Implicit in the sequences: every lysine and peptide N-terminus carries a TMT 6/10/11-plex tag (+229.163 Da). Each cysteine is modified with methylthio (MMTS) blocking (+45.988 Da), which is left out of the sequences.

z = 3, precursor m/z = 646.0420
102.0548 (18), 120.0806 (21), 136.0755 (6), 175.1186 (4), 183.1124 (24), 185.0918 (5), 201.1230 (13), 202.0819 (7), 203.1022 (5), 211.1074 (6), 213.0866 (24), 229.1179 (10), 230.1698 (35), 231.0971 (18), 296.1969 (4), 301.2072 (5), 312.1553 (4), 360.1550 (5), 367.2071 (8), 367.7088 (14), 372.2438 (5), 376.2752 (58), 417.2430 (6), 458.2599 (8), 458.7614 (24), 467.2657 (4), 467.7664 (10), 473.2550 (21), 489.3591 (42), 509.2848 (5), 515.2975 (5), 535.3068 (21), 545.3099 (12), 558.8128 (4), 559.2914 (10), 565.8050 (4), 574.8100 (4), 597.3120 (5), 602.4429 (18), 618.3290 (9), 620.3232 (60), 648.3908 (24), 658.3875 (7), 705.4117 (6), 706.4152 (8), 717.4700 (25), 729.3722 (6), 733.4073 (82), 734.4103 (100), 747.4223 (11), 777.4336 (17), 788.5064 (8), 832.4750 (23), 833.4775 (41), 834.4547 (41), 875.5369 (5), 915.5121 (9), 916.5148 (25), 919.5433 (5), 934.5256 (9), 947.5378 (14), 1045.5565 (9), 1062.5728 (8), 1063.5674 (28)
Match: AAYLQ(deam)GLNSADLLK (confidence 99%)
Chemical formula: C82[13C]8H148N18[15N]2O26
Precursor mass error: -2.1 ppm
Backbone bonds with an ion: 13 of 13
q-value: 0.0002
From protein: Myosin-2 (Myh2, G3UW82)
Protein positions: 387-400
Stretches of unproven order: none
Annotated peaks: 136.0755 Y immonium, 230.1698 whole tag, 301.2072 b1, 372.2438 b2, 376.2752 y1, 489.3591 y2, 535.3068 b3, 602.4429 y3, 648.3908 b4, 717.4700 y4, 777.4336 b5, 788.5064 y5, 834.4547 b6, 875.5369 y6, 919.5433 a7, 947.5378 b7

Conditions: The sample was obtained from Mus musculus. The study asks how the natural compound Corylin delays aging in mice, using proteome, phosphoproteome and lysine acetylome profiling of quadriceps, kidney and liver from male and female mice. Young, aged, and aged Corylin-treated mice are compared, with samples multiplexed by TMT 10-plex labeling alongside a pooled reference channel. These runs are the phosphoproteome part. Proteins were cut into peptides with trypsin. Recorded on Orbitrap Fusion Lumos.